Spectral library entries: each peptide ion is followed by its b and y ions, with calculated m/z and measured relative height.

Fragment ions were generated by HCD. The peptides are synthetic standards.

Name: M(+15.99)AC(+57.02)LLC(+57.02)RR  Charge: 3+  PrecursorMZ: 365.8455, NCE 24
166.114/1 y2(2+); 175.119/14 y1;
219.080/3 b2; 246.129/23 y3(2+);
302.671/29 y4(2+); 359.213/57 y5(2+);
379.110/1 b3; 439.228/89 y6(2+);
474.747/100 y7(2+)

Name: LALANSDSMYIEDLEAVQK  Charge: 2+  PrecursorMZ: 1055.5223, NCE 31
147.113/21 y1; 185.128/100 b2;
275.171/48 y2; 298.213/11 b3;
369.250/52 b4; 374.240/35 y3;
445.277/66 y4; 574.320/37 y5;
687.404/36 y6; 772.384/7 b8;
802.430/37 y7; 871.401/7 y15(2+);
903.424/6 b9; 931.473/82 y8;
1044.557/45 y9; 1066.487/9 b10;
1207.620/32 y10; 1338.661/81 y11;
1741.795/26 y15

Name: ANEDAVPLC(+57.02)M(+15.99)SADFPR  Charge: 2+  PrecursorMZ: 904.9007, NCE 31
175.119/2 y1; 186.087/8 b2;
272.172/6 y2; 315.130/6 b3;
419.240/17 y3; 430.157/15 b4;
501.194/17 b5; 556.747/1 y9(2+);
600.262/11 b6; 605.273/18 y10(2+);
654.807/4 y11(2+); 692.336/4 y6;
839.372/2 y7; 999.402/6 y8;
1112.486/4 y9; 1209.539/100 y10;
1308.608/5 y11

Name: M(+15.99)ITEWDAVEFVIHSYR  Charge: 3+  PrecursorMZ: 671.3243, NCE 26
175.119/5 y1; 261.127/27 b2;
281.640/1 y4(2+); 338.182/5 y2;
362.174/10 b3; 387.716/2 y6(2+);
425.214/12 y3; 461.251/7 y7(2+);
491.217/4 b4; 525.772/7 y8(2+);
562.273/20 y4; 575.306/6 y9(2+);
610.825/11 y10(2+); 668.338/22 y11(2+);
675.357/21 y5; 677.296/2 b5;
761.378/37 y12(2+); 774.426/12 y6;
792.323/3 b6; 825.899/21 y13(2+);
863.360/4 b7; 876.423/100 y14(2+);
921.494/16 y7; 932.965/7 y15(2+);
962.429/1 b8; 1050.537/19 y8;
1091.471/3 b9; 1149.605/6 y9;
1220.642/3 y10; 1335.669/3 y11;
1521.749/1 y12

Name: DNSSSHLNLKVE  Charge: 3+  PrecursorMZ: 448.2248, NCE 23
148.060/29 y1; 230.077/24 b2;
247.129/9 y2; 375.224/4 y3;
426.751/5 y7(2+); 470.267/37 y8(2+);
488.308/5 y4; 513.783/31 y9(2+);
557.299/100 y10(2+); 602.351/5 y5;
614.320/3 y11(2+); 715.435/4 y6

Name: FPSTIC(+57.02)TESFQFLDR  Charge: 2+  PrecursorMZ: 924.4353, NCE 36
175.119/85 y1; 245.128/34 b2;
290.146/12 y2; 332.160/13 b3;
403.230/13 y3; 433.208/14 b4;
550.298/20 y4; 678.357/13 y5;
825.425/12 y6; 912.457/48 y7;
1041.500/31 y8; 1142.548/49 y9;
1302.578/100 y10; 1415.662/26 y11;
1603.742/21 y13

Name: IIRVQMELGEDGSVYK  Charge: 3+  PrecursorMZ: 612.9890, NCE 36
147.113/28 y1; 227.175/6 b2;
305.705/12 b5(2+); 310.176/42 y2;
371.226/3 b6(2+); 383.277/12 b3;
409.245/11 y3; 482.345/8 b4;
496.277/7 y4; 553.298/28 y5;
610.404/68 b5; 668.325/30 y6;
741.444/39 b6; 797.368/14 y7;
805.896/4 y14(2+); 854.389/68 y8;
862.438/4 y15(2+); 870.487/100 b7;
967.473/20 y9; 983.571/7 b8;
1040.592/6 b9; 1096.516/3 y10

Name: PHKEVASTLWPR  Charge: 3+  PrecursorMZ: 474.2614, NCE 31
175.119/36 y1; 235.119/25 b2;
272.172/47 y2; 296.166/7 b5(2+);
331.685/13 b6(2+); 380.211/8 y6(2+);
425.725/9 b8(2+); 458.251/100 y3;
465.264/7 y8(2+); 482.267/12 b9(2+);
492.257/7 b4; 571.335/54 y4;
662.362/20 b6; 672.383/35 y5;
749.394/12 b7; 759.415/49 y6;
850.442/11 b8

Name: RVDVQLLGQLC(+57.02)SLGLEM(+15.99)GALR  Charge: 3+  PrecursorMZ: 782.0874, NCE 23
175.119/11 y1; 288.203/8 y2;
356.211/7 b6(2+); 359.240/3 y3;
412.753/17 b7(2+); 416.262/12 y4;
431.726/5 y8(2+); 441.264/7 b8(2+);
470.272/5 b4; 488.268/8 y9(2+);
505.293/19 b9(2+); 531.784/5 y10(2+);
561.835/38 b10(2+); 563.297/12 y5;
598.331/10 b5; 611.800/9 y11(2+);
641.850/6 b11(2+); 668.342/10 y12(2+);
685.366/18 b12(2+); 692.340/41 y6;
711.415/28 b6; 732.371/5 y13(2+);
741.909/13 b13(2+); 770.419/33 b14(2+);
805.424/20 y7; 817.424/6 y15(2+);
824.499/33 b7; 826.961/8 b15(2+);
862.445/100 y8; 881.520/12 b8;
891.483/5 b16(2+); 965.000/5 b17(2+);
975.529/16 y9; 993.511/3 b18(2+);
1009.579/33 b9; 1029.030/8 b19(2+);
1062.561/27 y10; 1085.572/4 b20(2+);
1122.663/20 b10; 1222.592/29 y11;
1282.694/6 b11; 1335.676/9 y12;
1369.726/4 b12; 1482.810/4 b13;
1520.756/6 y14

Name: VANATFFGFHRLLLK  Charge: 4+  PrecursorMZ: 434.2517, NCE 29
147.113/62 y1; 171.113/29 b2;
187.144/13 y3(2+); 260.197/27 y2;
285.156/13 b3; 356.193/7 b4;
377.566/14 y9(3+); 390.266/7 y6(2+);
457.241/8 b5; 463.800/13 y7(2+);
492.311/89 y8(2+); 565.845/100 y9(2+);
604.309/7 b6; 639.380/82 y10(2+);
689.903/54 y11(2+); 725.422/47 y12(2+);
779.525/11 y6; 782.443/9 y13(2+);
983.615/9 y8

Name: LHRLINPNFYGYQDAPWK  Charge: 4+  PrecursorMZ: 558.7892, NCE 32
147.113/11 y1; 215.626/1 y3(2+);
251.150/7 b2; 260.671/1 b4(2+);
317.213/1 b5(2+); 333.192/16 y2;
372.687/3 y6(2+); 374.235/18 b6(2+);
407.251/4 b3; 422.761/15 b7(2+);
430.245/80 y3; 454.219/1 y7(2+);
479.783/88 b8(2+); 501.282/36 y4;
520.335/3 b4; 553.317/100 b9(2+);
616.309/52 y5; 633.419/18 b5;
634.849/12 b10(2+); 663.359/42 b11(2+);
744.367/32 y6; 744.891/5 b12(2+);
747.462/39 b6; 907.431/8 y7;
958.558/17 b8; 964.452/19 y8;
1105.626/8 b9; 1325.711/4 b11